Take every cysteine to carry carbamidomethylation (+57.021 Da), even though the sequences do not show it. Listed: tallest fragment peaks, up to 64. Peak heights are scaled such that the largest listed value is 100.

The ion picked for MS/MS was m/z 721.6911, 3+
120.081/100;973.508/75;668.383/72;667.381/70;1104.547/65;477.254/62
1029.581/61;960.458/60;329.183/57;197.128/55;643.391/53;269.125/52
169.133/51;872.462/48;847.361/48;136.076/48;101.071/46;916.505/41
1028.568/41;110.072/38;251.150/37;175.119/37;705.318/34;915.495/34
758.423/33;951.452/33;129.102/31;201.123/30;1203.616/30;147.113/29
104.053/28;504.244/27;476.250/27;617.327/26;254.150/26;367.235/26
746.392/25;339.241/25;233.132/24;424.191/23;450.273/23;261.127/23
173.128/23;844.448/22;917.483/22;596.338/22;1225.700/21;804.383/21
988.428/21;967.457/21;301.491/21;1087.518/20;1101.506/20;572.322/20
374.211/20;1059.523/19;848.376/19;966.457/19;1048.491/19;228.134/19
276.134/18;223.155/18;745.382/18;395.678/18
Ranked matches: {"M(ox)LLDPM(ox)GGIVMTNDGNAILR": 0.99}
Modified residues: oxidation on M1 and oxidation on M6
Theoretical neutral mass: 2162.0534 Da
Matched intensity: 28%
Measured neutral mass: 2162.051 Da
Order not fixed by the main ion series: M1-L2, D4-I9, G15-L19
Matched peaks: 104.05 = immonium M; 175.12 = y_1; 197.13 = b_2-CH4SO; 228.13 = internal GGI; 233.13 = a_2; 261.13 = b_2; 374.21 = b_3; 643.39 = y_6; 758.42 = y_7; 872.46 = y_8; 960.46 = b_9; 973.51 = y_9; 1059.52 = b_10; 1087.52 = y_10-NH3; 1104.55 = y_10; 1203.62 = y_11

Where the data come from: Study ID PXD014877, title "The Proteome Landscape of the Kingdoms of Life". The peptides come from proteins digested with trypsin. Instrument = Q Exactive; fragmentation = HCD.